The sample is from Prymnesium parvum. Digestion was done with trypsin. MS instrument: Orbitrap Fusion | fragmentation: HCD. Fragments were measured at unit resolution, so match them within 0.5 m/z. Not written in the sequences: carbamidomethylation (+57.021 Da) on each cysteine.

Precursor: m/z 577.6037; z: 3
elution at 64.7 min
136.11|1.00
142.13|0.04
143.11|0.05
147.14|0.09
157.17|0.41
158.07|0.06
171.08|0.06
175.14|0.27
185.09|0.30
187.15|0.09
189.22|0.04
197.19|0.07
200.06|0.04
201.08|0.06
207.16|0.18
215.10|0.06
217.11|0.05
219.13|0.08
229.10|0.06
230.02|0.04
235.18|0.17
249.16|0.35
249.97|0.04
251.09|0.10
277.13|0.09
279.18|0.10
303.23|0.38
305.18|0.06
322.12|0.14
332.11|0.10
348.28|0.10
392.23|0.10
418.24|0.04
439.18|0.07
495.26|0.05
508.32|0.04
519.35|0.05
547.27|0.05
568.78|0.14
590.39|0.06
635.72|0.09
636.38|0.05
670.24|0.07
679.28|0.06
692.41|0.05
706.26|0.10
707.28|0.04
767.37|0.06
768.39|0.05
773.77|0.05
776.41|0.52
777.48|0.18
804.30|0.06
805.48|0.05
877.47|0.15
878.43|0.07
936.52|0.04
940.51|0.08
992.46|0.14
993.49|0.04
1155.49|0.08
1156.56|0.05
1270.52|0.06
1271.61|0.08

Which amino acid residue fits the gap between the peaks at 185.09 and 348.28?
The peaks are 163.19 apart, matching tyrosine (Y) with residue mass 163.06.

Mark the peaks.
136.11 Imm-Y, 157.17 a2 or y1-H2O, 175.14 y1, 185.09 b2, 303.23 y2, 348.28 b3, 418.24 y3, 439.18 y7^2, 519.35 y4, 635.72 y10^2, 679.28 y5, 692.41 y11^2, 706.26 b12-H2O^2 or b12-NH3^2, 773.77 y12^2, 776.41 y6, 777.48 y6 13C, 877.47 y7, 878.43 y7 13C, 992.46 y8, 993.49 y8 13C, 1155.49 y9, 1156.56 y9 13C, 1270.52 y10

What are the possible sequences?
* LAYLDYDTPCTDKR: near certain

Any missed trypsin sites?
n = 1; after K13.

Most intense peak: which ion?
m/z 136.11 is labelled Imm-Y, which refers to the immonium ion of tyrosine.

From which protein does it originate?
Uncharacterized protein (AB1Y20_014540, A0AB34IB38), residues 119 to 132.